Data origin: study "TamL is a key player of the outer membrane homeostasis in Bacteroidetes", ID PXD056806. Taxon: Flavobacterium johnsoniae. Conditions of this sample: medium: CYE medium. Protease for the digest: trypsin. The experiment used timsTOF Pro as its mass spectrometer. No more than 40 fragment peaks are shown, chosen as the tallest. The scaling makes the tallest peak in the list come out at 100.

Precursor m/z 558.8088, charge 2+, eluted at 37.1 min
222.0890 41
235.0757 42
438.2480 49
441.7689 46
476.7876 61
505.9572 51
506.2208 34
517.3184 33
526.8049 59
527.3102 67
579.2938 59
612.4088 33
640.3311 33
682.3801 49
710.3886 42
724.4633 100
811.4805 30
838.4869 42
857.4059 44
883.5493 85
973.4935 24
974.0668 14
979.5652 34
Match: M(+15.99)SSALTHILK
How sure: probable
Competing matches: none in contention
Elemental formula: C48H85N13O15S
Precursor error: +1.9 ppm
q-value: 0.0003
Protein match: DUF983 domain-containing protein (SAMN05444388_101178, A0A1M6RKD0)
Precursor neutral mass: 1115.603 Da
Ion assignments: y6 (724.4633); y8²⁺ (441.7689); b2 (235.0757); b5 (506.2208); b8 (857.4059); parent-CH4SO²⁺ (526.8049); parent-CH4SO²⁺ 13C (527.3102)